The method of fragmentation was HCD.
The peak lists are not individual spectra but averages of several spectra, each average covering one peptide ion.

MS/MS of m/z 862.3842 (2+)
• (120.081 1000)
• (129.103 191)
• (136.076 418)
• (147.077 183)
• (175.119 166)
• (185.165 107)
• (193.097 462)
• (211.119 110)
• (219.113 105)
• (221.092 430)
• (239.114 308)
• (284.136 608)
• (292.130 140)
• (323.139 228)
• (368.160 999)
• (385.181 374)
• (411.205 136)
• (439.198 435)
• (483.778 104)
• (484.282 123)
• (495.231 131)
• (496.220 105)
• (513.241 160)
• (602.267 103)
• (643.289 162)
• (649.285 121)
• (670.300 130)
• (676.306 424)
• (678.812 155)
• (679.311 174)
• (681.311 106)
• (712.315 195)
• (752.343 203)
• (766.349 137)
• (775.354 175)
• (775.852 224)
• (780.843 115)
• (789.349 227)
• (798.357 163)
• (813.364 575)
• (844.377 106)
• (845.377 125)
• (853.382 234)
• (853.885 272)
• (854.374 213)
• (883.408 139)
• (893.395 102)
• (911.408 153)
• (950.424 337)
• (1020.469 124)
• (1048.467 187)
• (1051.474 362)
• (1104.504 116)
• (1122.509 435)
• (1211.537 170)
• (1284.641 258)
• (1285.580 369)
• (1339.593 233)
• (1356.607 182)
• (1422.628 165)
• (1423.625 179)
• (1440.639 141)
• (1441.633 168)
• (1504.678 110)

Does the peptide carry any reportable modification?
No, nothing to report.

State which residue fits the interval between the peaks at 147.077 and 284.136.
The separation is 137.059, consistent with histidine (H) at residue mass 137.059.

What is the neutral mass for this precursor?
The m/z less the proton mass (1.00728), all multiplied by 2, is 1722.754 Da.

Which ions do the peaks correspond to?
* 147.077 = y1
* 284.136 = y2
* 385.181 = y3
* 513.241 = y4
* 676.306 = y5
* 813.364 = y6
* 950.424 = y7
* 1051.474 = y8
* 1122.509 = y9
* 1285.580 = y10
* 643.289 = y10++
* 1356.607 = y11
* 678.812 = y11++
* 752.343 = y12++
* 221.092 = b2
* 368.160 = b3
* 439.198 = b4
* 602.267 = b5
* 911.408 = b8
* 1048.467 = b9
* 1211.537 = b10
* 1339.593 = b11
* 670.300 = b11++
* 1440.639 = b12
* 789.349 = b13++
* 495.231 = y4-H2O
* 496.220 = y4-NH3
* 1104.504 = y9-H2O
* 893.395 = b8-H2O
* 1422.628 = b12-H2O
* 1423.625 = b12-NH3
* 712.315 = b12-NH3++
* 780.843 = b13-NH3++
* 193.097 = a2
* 411.205 = a4
* 883.408 = a8
* 1020.469 = a9
* 853.382 = precursor-H2O++
* 211.119 = TH-CO internal
* 219.113 = FA internal
* 239.114 = TH internal
* 292.130 = YQ internal
* 120.081 = imm. F
* 136.076 = imm. Y
* 679.311 = y11++ M+1
* 853.885 = precursor-H2O++ M+1
* 854.374 = precursor-H2O++ M+2
* 1441.633 = b12 M+1

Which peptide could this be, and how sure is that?
GYFAYATHHYQTHQ - confident, 99%